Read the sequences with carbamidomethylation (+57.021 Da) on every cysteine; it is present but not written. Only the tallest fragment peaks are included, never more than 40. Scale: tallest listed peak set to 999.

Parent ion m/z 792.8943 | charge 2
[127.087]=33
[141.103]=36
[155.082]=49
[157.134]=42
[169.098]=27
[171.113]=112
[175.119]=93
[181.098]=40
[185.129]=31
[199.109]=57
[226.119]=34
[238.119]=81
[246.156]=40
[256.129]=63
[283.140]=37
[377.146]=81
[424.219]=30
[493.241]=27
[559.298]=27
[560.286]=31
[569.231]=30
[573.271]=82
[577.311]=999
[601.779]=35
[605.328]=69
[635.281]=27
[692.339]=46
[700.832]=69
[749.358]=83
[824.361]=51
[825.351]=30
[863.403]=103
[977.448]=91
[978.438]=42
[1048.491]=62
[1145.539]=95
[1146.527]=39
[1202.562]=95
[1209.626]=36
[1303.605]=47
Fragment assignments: 127.087 internal GP-CO, 141.103 internal AP-CO, 155.082 internal GP, 157.134 a2, 169.098 internal AP, 171.113 internal PT-CO, 175.119 y1, 181.098 internal PT-H2O, 185.129 b2, 199.109 internal PT, 226.119 internal GPA, 238.119 internal PTG-H2O, 246.156 y2, 256.129 internal PTG, 283.140 internal PAN, 424.219 internal PTGPA, 559.298 y5-H2O, 560.286 y5-NH3, 569.231 internal PANNGD, 573.271 y11++, 577.311 y5, 601.779 y12++, 692.339 y6, 700.832 y14++, 749.358 y7, 863.403 y8, 977.448 y9, 1048.491 y10, 1145.539 y11, 1202.562 y12, 1303.605 y13
Rank 1: LAPTGPANNGDPSFAR
Match confidence: 99%
Modified residues: none; Chemical formula: C68H105N21O23; Backbone bonds with an ion: 12 of 15; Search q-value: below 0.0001; From protein: LsmAD domain-containing protein (NCU05400, Q1K8R9); Residues: 643-658; Protein's organism: Neurospora crassa; Precursor neutral mass: 1583.774 Da; Residues whose order the peaks leave open: L1-A2, P12-F14

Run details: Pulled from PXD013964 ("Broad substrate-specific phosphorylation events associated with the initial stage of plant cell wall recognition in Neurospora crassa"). Sample: Neurospora crassa. Sample details: strain: FGSC 2489; genotype: wild type; medium: Vogel's salts, pre-grown on 2% sucrose; treatment: cellobiose; dose: 0.5%; time: 2 minute. Digestion was done with trypsin. Measurements were performed with Q Exactive as the instrument.